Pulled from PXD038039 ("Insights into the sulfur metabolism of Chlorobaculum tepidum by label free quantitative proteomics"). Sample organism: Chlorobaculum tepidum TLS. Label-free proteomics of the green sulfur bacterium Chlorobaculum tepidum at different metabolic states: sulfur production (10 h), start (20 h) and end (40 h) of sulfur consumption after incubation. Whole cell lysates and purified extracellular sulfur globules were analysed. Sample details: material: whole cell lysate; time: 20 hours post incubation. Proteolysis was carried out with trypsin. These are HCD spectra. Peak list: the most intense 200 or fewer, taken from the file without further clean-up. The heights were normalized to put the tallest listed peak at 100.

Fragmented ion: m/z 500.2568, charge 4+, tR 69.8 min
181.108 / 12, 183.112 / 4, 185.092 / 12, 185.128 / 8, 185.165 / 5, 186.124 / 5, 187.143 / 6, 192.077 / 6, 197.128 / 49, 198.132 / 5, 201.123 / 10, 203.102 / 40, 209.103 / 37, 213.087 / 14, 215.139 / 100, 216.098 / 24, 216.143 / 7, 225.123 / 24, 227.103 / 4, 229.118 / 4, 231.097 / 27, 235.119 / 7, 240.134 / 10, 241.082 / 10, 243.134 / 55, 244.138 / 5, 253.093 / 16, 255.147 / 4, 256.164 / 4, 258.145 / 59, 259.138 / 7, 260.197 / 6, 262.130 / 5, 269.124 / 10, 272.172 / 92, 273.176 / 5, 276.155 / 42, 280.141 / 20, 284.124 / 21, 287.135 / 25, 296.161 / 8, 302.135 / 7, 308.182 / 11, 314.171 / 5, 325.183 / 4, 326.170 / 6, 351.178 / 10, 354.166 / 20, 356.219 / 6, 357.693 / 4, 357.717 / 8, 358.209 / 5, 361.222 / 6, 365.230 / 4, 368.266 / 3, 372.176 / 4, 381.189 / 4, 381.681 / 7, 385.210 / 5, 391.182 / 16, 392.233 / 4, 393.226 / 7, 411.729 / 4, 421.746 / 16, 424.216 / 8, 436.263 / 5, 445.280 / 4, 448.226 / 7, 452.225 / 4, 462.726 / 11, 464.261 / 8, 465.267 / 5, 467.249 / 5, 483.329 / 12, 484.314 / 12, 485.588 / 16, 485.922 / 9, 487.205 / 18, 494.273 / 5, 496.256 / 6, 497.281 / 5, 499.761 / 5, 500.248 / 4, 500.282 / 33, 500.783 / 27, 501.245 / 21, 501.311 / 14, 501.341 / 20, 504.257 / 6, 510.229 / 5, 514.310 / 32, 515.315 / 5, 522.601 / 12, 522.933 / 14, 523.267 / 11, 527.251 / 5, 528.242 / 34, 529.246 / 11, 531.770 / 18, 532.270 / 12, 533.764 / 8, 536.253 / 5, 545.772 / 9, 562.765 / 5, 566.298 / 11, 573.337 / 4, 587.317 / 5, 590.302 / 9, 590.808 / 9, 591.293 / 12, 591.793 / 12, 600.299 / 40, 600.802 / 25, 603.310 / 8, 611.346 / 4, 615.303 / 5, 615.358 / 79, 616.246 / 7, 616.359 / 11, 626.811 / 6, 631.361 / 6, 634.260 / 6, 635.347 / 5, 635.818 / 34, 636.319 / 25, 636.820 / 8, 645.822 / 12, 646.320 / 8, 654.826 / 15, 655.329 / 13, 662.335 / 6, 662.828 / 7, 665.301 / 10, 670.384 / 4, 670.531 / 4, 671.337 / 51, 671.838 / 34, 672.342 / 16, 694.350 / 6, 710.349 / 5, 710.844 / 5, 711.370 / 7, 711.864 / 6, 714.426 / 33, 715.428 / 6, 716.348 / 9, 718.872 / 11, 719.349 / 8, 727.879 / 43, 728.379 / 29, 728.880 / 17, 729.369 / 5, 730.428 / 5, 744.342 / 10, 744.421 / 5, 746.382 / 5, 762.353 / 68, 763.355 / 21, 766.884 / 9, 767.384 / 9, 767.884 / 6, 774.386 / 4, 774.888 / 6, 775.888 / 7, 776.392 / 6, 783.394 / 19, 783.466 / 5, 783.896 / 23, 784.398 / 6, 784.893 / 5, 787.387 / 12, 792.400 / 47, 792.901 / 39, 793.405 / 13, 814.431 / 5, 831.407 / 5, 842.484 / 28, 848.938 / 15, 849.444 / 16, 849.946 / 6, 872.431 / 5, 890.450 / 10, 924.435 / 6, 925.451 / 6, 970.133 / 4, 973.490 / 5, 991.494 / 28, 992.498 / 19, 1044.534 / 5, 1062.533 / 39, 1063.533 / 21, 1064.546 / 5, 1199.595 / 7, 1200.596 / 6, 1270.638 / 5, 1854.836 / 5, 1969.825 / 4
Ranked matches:
1. ATELELAAHATKPHHDEK 0.99
Modifications: none; Chemical formula: C86H136N26O29; Intensity explained: 46%; Bond coverage: 14 of 17; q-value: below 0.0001; Protein match: Vitamin B12-dependent ribonucleotide reductase (CT0578, Q8KEV4); Position in protein: 1065-1082; Species: Chlorobaculum tepidum
Labelled peaks:
256.164 → LAA internal
258.145 → y2-H2O
276.155 → y2
280.141 → AAH internal
284.124 → b3-H2O
296.161 → ELA-H2O internal
302.135 → b3
314.171 → ELA internal
351.178 → AAHA internal
354.166 → ELE-H2O internal
356.219 → LEL internal
372.176 → ELE internal
381.189 → AHAT internal
381.681 → y6 2+
385.210 → ELAA internal
391.182 → y3
393.226 → LAAH internal
424.216 → y11 3+
464.261 → TKPH internal
465.267 → TKPH internal iso1
485.588 → y13 3+
485.922 → y13 3+ iso1
487.205 → PHHD internal
496.256 → y8 2+
504.257 → b10 2+
510.229 → y4-H2O
528.242 → y4
529.246 → y4 iso1
531.770 → y9 2+
532.270 → y9 2+ iso1
566.298 → y15 3+
591.293 → y10-H2O 2+
591.793 → y10-H2O 2+ iso1
600.299 → y10 2+
600.802 → y10 2+ iso1
616.246 → PHHDE internal
626.811 → y11-H2O 2+
635.818 → y11 2+
636.319 → y11 2+ iso1
636.820 → y11 2+ iso2
662.335 → y12-H2O 2+
662.828 → y12-NH3 2+
665.301 → y5
671.337 → y12 2+
671.838 → y12 2+ iso1
672.342 → y12 2+ iso2
718.872 → y13-H2O 2+
727.879 → y13 2+
728.379 → y13 2+ iso1
728.880 → y13 2+ iso2
744.342 → y6-H2O
762.353 → y6
763.355 → y6 iso1
783.394 → y14-H2O 2+
783.896 → y14-H2O 2+ iso1
784.398 → y14-H2O 2+ iso2
792.400 → y14 2+
792.901 → y14 2+ iso1
793.405 → y14 2+ iso2
848.938 → y15 2+
849.444 → y15 2+ iso1
849.946 → y15 2+ iso2
872.431 → y7-H2O
890.450 → y7
973.490 → y8-H2O
991.494 → y8
992.498 → y8 iso1
1062.533 → y9
1063.533 → y9 iso1
1064.546 → y9 iso2
1199.595 → y10
1200.596 → y10 iso1
1270.638 → y11